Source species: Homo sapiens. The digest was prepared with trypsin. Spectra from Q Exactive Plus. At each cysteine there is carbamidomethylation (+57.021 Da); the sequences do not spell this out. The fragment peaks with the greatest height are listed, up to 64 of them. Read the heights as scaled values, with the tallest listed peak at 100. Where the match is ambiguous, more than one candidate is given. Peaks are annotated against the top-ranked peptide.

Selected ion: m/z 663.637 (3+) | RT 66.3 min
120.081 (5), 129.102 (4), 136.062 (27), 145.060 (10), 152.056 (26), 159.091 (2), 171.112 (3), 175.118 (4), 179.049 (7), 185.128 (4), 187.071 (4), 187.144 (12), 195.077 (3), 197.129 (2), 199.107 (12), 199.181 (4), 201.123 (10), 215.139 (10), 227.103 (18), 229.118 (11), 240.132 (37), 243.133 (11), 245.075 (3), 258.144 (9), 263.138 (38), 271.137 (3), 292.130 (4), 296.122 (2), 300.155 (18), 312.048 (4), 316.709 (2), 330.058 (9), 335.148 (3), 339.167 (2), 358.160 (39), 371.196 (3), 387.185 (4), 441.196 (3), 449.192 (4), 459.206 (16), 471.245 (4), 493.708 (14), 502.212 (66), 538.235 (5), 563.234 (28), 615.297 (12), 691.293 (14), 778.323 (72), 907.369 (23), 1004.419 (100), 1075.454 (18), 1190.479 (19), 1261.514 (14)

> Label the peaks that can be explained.
175.118 [y1 +R], 335.148 [y2 +C], 449.192 [y3 +N], 563.234 [y4 +N], 691.293 [y5 +Q], 778.323 [y6 +S], 907.369 [y7 +E], 1004.419 [y8 +P], 1075.454 [y9 +A], 538.235 [y9++], 1190.479 [y10 +D], 1261.514 [y11 +A], 145.060 [b1 +[Carbamyl]-T], 258.144 [b2 +L], 387.185 [b3 +E], 502.212 [b4 +D], 615.297 [b5 +I], 493.708 [y8-H2O++], 240.132 [b2-H2O], 185.128 [LA internal], 187.071 [AD internal], 199.107 [PE-CO internal], 201.123 [DI-CO internal], 215.139 [LE-CO internal], 227.103 [PE internal], 229.118 [DI internal], 243.133 [LE internal], 245.075 [ED internal], 300.155 [LAD internal], 358.160 [LED internal], 471.245 [LEDI internal]

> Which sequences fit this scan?
[Carbamyl]-TLEDILADAPESQNNCR
Confidence in the match: strong

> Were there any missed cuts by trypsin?
No missed cleavages.